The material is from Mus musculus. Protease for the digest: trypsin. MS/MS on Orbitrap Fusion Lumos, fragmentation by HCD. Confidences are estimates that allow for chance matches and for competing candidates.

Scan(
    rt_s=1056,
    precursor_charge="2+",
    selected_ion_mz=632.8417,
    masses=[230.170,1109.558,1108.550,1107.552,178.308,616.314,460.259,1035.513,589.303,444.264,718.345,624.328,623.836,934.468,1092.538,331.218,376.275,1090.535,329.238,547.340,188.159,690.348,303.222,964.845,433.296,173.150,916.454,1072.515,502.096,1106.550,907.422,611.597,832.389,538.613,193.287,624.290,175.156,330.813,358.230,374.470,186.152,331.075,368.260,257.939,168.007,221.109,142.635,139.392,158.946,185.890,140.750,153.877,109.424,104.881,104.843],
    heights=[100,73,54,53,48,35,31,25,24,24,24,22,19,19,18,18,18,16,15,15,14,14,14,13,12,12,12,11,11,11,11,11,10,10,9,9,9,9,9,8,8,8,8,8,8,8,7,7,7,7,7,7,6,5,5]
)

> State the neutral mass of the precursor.
Evaluating 2 × (m/z − 1.00728) gives 1263.669 Da.

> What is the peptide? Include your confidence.
1. (+229.16)-TEEENGK(+229.16)	confident, 99%

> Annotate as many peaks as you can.
230.170  whole tag
303.222  a1
331.218  b1
376.275  y1
433.296  y2
460.259  b2
547.340  y3
589.303  b3
623.836  p-H2O(2+)
624.328  p-NH3(2+)
690.348  a4
718.345  b4
832.389  b5
916.454  y6-H2O
934.468  y6

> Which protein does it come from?
Pyridoxal-dependent decarboxylase domain-containing protein 1 (Pdxdc1, Q99K01), residues 34 to 40.

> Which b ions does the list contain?
b1, b2, b3, b4 and b5.